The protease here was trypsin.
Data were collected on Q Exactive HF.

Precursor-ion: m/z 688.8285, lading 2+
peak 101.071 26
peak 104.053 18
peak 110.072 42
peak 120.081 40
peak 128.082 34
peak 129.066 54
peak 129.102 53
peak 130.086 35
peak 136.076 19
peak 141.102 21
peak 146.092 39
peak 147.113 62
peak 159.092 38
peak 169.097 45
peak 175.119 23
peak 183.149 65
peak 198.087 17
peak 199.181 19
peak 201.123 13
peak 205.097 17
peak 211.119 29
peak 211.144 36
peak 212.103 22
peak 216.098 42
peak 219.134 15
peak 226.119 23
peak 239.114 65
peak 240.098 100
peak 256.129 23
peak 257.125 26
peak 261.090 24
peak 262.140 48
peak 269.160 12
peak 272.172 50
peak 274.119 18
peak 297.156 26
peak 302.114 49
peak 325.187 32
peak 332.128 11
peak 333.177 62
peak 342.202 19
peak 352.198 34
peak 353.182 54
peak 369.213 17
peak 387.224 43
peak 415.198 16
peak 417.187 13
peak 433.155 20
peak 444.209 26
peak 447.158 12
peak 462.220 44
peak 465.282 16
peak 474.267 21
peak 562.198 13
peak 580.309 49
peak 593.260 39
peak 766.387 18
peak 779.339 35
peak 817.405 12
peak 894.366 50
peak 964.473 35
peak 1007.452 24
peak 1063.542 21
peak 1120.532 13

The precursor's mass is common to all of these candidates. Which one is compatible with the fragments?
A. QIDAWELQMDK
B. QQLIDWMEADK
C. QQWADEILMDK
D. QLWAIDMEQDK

Result: B, QQLIDWMEADK. b and y ions matched: 2 for A, 10 for B, 4 for C and 2 for D.

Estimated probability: 0.99
Ion assignments: 101.07: a1 | 104.05: immonium M | 129.10: y1-H2O | 130.09: y1-NH3 | 147.11: y1 | 159.09: immonium W | 239.11: b2-H2O | 240.10: b2-NH3 | 257.13: b2 | 261.09: int(ME) | 262.14: y2 | 274.12: int(DW-CO) | 302.11: int(DW) | 332.13: int(MEA) | 333.18: y3 | 342.20: int(LID) | 352.20: b3-H2O | 353.18: b3-NH3 | 415.20: int(IDW) | 433.16: int(DWM) | 444.21: y4-H2O | 447.16: int(MEAD) | 462.22: y4 | 465.28: b4-H2O | 562.20: int(DWME) | 580.31: b5-H2O | 593.26: y5 | 766.39: b6-H2O | 779.34: y6 | 894.37: y7 | 1007.45: y8 | 1120.53: y9
Likely interfering peptide: GASVVFEVDEGLR [z=2] - 129.07: b2 | 175.12: y1 | 216.10: b3 | 474.27: y4 | 817.41: y7 | 964.47: y8 | 1063.54: y9